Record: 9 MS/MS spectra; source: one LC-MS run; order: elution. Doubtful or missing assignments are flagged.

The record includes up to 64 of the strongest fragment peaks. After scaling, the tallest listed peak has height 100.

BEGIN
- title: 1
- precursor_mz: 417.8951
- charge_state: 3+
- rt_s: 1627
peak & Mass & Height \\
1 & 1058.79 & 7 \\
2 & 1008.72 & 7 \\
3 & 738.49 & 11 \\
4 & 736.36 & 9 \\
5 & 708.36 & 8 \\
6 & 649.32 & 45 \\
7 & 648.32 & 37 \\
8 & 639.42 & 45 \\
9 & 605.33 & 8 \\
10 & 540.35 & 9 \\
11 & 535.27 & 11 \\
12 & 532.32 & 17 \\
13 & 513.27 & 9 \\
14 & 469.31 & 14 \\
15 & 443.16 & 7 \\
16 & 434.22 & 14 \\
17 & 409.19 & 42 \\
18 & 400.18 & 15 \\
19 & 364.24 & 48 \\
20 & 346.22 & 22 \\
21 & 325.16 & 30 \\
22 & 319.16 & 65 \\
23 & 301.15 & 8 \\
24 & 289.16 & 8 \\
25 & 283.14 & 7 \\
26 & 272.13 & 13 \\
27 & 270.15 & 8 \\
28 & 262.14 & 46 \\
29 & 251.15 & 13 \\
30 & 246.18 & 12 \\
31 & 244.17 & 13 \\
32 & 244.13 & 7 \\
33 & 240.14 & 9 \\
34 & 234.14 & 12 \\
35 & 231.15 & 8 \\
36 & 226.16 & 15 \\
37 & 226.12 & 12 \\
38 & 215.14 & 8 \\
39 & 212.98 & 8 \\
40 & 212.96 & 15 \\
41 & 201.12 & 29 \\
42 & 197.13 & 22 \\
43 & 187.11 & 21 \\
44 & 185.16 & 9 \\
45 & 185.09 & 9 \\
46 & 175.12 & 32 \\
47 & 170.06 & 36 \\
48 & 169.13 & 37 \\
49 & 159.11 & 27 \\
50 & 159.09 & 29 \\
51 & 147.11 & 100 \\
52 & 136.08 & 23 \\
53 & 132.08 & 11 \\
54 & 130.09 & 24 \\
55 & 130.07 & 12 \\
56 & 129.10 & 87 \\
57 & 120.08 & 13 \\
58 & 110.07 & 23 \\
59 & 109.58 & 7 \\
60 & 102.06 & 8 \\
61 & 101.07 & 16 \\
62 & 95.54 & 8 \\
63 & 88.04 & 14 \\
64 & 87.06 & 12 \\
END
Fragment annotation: y1 +K at 147.11; y2 +S at 234.14; y4 +GE(+14.02) at 434.22; y5 +T at 535.27; y6 +N at 649.32; y6 2+ at 325.16; b2 +HL at 251.15; b3 +I at 364.24; b4 2+ +P at 231.15; b5 +A at 532.32; y1-H2O at 129.10; y1-NH3 at 130.09; b3-H2O at 346.22; internal PAA at 240.14; Imm-N at 87.06; Imm-H at 110.07
Proposed peptides:
  HLIPAANTGE(+14.02)SK - 0.90
Molecular formula: C54H90N16O18 | Bonds covered: 9 of 11 | Source protein: 14-3-3 protein epsilon (YWHAE, P62261) | Position in protein: 107-118 | Measured neutral mass: 1250.663 Da

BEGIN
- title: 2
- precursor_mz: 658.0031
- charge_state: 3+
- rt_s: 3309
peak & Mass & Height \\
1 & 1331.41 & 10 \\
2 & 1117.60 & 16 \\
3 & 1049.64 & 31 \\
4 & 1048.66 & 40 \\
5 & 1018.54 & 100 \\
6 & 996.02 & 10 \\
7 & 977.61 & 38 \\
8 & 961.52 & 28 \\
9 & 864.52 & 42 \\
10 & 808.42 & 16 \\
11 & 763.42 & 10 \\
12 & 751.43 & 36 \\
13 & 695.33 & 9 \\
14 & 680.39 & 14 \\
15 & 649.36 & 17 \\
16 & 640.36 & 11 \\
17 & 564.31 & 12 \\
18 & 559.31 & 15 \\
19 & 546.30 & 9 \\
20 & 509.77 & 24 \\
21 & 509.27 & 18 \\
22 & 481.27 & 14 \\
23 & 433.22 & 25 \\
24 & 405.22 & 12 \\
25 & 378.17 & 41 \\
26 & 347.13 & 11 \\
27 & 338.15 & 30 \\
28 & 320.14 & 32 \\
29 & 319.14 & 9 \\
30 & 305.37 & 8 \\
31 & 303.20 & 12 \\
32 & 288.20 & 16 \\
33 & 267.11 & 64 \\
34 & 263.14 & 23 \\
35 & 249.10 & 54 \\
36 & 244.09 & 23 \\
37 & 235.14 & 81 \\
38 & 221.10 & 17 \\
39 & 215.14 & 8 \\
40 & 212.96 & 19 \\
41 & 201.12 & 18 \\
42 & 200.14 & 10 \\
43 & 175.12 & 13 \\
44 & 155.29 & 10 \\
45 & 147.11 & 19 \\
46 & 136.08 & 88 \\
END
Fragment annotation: y1 +R at 175.12; y2 +L at 288.20; y6 at 763.42; y8 +PT at 961.52; y8 2+ at 481.27; y9 +G at 1018.54; y9 2+ at 509.77; y10 +V at 1117.60; y10 2+ at 559.31; b2 +YV at 263.14; b3 +D at 378.17; a2 at 235.14; Imm-Y at 136.08
Proposed peptides:
  YVDLGGSYVGPTQN(-17.03)HILR - 0.30
  YVDLGGSYVGPTQ(-17.03)NHILR - 0.10
  something unlisted - 0.60
Positional isomers that this scan does not fully resolve.
Measured neutral mass: 1970.987 Da

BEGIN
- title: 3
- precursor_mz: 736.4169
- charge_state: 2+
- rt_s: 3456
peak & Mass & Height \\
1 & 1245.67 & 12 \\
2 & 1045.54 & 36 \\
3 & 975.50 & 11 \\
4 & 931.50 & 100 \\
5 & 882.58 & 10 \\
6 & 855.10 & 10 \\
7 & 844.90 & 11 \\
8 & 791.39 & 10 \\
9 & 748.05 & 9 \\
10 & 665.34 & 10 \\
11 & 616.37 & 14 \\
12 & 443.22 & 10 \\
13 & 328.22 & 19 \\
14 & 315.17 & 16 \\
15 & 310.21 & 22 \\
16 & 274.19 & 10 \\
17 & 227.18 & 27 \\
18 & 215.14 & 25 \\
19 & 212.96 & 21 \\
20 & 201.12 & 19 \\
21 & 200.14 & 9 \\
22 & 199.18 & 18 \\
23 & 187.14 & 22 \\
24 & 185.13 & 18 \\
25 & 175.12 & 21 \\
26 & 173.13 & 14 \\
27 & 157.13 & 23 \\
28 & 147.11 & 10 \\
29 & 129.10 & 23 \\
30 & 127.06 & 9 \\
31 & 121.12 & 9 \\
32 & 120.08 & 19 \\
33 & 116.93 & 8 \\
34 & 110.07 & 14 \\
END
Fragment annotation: y1 +R at 175.12; y2 +V at 274.19; y5 +LTQ at 616.37; y7 +PW(+31.99) at 931.50; y8 +N at 1045.54; y10 +TV at 1245.67; b2 +LL at 227.18; b3 +T at 328.22; b3-H2O at 310.21; a2 at 199.18; internal TV-CO at 173.13; internal LT-CO at 187.14; internal TV at 201.12; internal LT at 215.14; internal TVN at 315.17
Proposed peptides:
  LLTVNPW(+31.99)LTQVR - 0.85
  something unlisted - 0.15
Molecular formula: C67H110N18O19 | Bonds covered: 7 of 11 | Source protein: Low-density lipoprotein receptor-related protein 2 (LRP2, F1N6H1) | Position in protein: 4305-4316 | Measured neutral mass: 1470.819 Da

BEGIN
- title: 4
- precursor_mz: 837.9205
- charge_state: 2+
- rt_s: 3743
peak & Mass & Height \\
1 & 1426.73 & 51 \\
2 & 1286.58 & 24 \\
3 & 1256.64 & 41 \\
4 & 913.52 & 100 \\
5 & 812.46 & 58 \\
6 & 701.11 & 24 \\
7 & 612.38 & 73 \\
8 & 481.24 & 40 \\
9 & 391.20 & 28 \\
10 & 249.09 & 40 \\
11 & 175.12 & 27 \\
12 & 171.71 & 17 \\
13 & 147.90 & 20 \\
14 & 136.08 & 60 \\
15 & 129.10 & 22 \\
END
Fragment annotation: y1 +R at 175.12; y5 at 612.38; y7 +GE(+14.02) at 812.46; y8 +T at 913.52; y11 +DDL at 1256.64; y13 +GI at 1426.73; b2 +TM(+15.99) at 249.09
Proposed peptides:
  TM(+15.99)GIDDLTGE(+14.02)PLVQR - 0.40
  something unlisted - 0.60
Measured neutral mass: 1673.826 Da

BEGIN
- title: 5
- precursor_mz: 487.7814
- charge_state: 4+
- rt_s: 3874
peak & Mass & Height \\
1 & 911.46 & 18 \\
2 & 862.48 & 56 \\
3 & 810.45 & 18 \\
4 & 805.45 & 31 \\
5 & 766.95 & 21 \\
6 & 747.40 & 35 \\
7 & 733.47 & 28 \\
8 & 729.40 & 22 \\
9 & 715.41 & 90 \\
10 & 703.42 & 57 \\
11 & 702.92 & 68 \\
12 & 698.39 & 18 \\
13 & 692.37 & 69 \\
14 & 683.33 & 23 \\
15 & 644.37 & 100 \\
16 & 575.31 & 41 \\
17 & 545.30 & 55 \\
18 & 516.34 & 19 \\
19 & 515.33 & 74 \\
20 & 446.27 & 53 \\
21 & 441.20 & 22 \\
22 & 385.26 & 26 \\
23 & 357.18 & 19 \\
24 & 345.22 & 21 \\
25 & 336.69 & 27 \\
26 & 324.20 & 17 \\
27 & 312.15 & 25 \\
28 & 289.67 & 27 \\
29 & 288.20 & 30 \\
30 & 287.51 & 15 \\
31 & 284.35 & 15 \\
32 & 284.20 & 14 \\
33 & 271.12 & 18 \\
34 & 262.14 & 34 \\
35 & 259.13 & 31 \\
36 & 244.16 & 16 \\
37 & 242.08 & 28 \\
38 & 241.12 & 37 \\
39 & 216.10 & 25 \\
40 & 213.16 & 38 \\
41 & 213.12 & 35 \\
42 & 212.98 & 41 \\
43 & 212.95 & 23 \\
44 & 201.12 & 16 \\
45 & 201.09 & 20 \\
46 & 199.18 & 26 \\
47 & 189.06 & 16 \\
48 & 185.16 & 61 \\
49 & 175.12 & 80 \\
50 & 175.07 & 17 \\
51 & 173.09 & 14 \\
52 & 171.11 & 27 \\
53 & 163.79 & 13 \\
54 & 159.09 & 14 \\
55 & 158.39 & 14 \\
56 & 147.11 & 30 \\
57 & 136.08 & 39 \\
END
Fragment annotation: y1 +R at 175.12; y3 +LG at 345.22; y4 +T at 446.27; y5 +E at 575.31; y6 2+ +P at 336.69; y7 +G at 729.40; y13 2+ at 702.92; y15 2+ +GA at 766.95; b2 +VL at 213.16; a2 at 185.16; internal SGA at 216.10
Proposed peptides:
  VLDSGAPIRIPVGPETLGR selected as M+1 - 0.99
Molecular formula: C86H147N25O26 | Bonds covered: 9 of 18 | Source protein: ATP synthase F(1) complex catalytic subunit beta, mitochondrial (ATP5F1B, P00829) | Position in protein: 125-143 | Measured neutral mass: 1947.096 Da (M+1 peak)

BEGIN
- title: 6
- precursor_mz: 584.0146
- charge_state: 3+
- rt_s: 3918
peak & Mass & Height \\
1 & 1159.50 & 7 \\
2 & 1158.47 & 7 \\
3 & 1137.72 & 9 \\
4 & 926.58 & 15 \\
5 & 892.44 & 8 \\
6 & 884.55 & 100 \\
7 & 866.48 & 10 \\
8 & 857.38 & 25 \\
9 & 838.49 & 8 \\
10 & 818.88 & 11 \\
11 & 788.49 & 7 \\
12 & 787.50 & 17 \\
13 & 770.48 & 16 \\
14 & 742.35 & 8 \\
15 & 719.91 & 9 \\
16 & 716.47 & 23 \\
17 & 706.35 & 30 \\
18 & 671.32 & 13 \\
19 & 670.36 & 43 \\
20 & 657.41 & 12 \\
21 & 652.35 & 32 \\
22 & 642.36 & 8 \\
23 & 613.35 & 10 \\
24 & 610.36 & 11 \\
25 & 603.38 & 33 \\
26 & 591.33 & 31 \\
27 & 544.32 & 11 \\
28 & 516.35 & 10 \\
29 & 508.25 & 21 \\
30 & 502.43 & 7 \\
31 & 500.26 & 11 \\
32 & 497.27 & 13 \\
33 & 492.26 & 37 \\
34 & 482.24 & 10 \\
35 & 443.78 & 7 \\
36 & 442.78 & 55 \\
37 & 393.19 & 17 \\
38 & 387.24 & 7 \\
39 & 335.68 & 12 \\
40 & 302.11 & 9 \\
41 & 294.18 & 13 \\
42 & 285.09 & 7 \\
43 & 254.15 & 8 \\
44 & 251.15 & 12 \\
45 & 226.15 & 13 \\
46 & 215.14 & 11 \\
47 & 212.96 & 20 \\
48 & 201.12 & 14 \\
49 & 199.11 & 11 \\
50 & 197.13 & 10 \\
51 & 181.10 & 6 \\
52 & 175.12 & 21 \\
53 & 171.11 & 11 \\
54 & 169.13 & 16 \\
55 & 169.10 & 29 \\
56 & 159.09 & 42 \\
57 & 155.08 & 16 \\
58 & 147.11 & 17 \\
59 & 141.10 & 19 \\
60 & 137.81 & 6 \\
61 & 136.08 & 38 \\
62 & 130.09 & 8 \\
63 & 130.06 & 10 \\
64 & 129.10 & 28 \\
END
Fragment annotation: y1 +K at 147.11; y5 at 516.35; y6 +S at 603.38; y7 +I at 716.47; y8 +A at 787.50; y9 +P at 884.55; y9 2+ at 442.78; y15 2+ at 719.91; b2 +PT at 199.11; b5 +IMG at 500.26; b6 +I at 613.35; b7 +G at 670.36; b9 +PV at 866.48; y1-H2O at 129.10; y1-NH3 at 130.09; y8-NH3 at 770.48; b2-H2O at 181.10; b3-H2O at 294.18; b5-H2O at 482.24; b7-H2O at 652.35; a2 at 171.11; a7 at 642.36; a9 at 838.49; internal PA-CO at 141.10; internal GP at 155.08; internal PA at 169.10; internal PV-CO at 169.13; internal PV at 197.13; internal IS at 201.12; internal TI at 215.14; internal GPV at 254.15
Proposed peptides:
  PTIMGIGPVPAISGALKK - 0.99
Molecular formula: C80H140N20O21S | Bonds covered: 11 of 17 | Source protein: 3-ketoacyl-CoA thiolase, mitochondrial (ACAA2, Q3T0R7) | Position in protein: 289-306 | Measured neutral mass: 1749.022 Da | Termini: one end was not made by the enzyme

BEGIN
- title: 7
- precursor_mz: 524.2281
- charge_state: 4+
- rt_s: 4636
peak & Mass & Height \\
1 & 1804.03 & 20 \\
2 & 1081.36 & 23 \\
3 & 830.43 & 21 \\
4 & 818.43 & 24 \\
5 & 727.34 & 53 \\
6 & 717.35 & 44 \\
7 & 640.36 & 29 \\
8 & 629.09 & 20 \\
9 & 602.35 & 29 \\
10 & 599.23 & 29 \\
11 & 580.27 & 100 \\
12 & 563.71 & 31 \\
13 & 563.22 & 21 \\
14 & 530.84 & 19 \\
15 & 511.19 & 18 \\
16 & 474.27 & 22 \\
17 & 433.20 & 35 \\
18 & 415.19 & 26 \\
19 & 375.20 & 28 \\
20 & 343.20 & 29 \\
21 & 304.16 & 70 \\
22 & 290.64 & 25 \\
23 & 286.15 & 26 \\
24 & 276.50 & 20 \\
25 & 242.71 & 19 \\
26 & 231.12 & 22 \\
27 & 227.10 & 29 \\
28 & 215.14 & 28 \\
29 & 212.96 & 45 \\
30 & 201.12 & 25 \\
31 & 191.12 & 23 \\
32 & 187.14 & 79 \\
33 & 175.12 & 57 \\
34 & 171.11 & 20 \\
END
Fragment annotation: y1 +R at 175.12; y2 +E at 304.16; y3 +E at 433.20; y4 +F at 580.27; y4 2+ at 290.64; y2-H2O at 286.15; y3-H2O at 415.19
Proposed peptides:
  C(+71.04)YTQGLSAQVM(+15.99)EDFEER selected as M+1 - 0.85
  something unlisted - 0.15
Molecular formula: C87H133N23O33S2 | Bonds covered: 4 of 16 | Source protein: Fraser extracellular matrix complex subunit 1 (FRAS1, F1N740) | Position in protein: 2953-2969 | Measured neutral mass: 2092.883 Da (M+1 peak)

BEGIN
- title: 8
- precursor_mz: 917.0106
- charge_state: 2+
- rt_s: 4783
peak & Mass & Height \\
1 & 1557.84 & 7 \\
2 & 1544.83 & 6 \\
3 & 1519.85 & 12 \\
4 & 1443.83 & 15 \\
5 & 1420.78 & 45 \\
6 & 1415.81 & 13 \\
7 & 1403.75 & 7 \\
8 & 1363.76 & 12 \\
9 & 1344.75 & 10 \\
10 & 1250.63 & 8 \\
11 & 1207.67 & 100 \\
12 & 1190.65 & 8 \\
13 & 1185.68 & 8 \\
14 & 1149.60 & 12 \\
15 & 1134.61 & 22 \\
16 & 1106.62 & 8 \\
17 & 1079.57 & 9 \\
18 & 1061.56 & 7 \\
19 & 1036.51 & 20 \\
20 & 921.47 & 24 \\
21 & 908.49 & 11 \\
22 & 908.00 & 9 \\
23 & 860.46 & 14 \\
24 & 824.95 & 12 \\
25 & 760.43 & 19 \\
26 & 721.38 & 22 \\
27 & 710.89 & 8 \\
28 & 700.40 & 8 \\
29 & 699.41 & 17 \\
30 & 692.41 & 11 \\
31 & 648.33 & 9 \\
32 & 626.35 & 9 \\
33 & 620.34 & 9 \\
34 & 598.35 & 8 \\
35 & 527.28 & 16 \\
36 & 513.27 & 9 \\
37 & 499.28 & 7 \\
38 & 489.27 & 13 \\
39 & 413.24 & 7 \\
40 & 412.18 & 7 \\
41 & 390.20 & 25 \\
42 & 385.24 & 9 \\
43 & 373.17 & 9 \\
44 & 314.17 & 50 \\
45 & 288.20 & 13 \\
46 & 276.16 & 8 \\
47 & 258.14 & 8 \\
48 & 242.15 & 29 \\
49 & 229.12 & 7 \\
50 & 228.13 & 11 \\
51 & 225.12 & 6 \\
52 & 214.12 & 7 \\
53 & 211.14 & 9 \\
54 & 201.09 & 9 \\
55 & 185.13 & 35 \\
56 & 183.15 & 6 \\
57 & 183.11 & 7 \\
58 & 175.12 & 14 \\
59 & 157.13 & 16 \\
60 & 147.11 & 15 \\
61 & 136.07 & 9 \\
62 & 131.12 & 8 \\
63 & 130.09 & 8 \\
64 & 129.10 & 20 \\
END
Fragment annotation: -
Proposed peptides: not identified
Measured neutral mass: 1832.007 Da

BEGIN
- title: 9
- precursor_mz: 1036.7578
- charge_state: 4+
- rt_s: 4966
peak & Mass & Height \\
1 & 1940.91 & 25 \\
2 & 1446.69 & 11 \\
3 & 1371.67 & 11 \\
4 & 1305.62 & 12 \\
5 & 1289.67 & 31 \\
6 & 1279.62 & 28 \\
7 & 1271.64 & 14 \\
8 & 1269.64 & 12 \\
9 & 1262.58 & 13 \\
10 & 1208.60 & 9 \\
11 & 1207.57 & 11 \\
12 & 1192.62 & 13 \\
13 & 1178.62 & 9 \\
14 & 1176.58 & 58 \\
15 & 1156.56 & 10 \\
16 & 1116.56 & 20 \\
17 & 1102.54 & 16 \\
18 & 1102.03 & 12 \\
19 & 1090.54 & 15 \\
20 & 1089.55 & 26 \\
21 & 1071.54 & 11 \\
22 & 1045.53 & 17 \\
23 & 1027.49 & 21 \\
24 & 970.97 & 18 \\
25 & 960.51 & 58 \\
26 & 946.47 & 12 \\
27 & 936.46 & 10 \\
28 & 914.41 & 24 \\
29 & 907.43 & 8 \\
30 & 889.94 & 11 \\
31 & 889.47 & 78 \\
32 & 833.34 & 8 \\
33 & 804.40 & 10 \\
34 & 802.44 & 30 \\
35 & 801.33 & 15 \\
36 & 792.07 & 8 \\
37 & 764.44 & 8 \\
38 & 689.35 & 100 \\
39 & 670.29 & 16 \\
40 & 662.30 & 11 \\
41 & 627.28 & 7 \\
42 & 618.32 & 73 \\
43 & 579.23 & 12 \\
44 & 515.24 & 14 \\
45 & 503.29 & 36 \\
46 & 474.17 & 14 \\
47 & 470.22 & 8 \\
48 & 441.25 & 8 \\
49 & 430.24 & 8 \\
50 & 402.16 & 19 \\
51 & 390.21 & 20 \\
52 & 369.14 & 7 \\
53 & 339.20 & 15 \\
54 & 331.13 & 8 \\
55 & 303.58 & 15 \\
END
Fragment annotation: y3 +NTR at 390.21; y4 +L at 503.29; y5 +D at 618.32; y6 +A at 689.35; y7 +L at 802.44; y8 +S at 889.47; y9 +A at 960.51; y10 +E at 1089.55; y11 +S at 1176.58; y12 +L at 1289.67; y20 2+ at 1102.03; b4 at 402.16; b5 +I at 515.24; b6 +F at 662.30; b14 2+ at 804.40; b17 +VAY at 1940.91; b17 2+ at 970.97; b21 2+ at 1207.57; b23 2+ +PV at 1305.62; y10-H2O at 1071.54; y12-H2O at 1271.64; internal PVMI at 441.25; internal PDC(+71.04)S at 474.17; internal PDC(+71.04)SPV at 670.29
Proposed peptides:
  ASNEIFPSLDKNYQVAYPDC(+71.04)SPVMILSEASLADLNTR selected as M+1 - 0.90
Molecular formula: C181H284N46O61S2 | Bonds covered: 17 of 36 | Source protein: Mitochondrial amidoxime reducing component 2 (MTARC2, Q1LZH1) | Position in protein: 190-226 | Measured neutral mass: 4143.002 Da (M+1 peak)

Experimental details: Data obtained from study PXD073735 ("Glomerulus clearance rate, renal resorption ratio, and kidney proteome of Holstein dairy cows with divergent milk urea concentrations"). The sample originates from Bos taurus. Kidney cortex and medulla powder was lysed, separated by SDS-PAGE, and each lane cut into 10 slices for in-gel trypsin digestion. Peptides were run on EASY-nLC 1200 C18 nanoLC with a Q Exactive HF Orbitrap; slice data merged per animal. Recorded for this sample: strain: German Holstein; material: kidney cortex and medulla; medium: total mixed ration, 15% crude protein. Proteolytic enzyme: trypsin. Acquisition instrument: Q Exactive HF.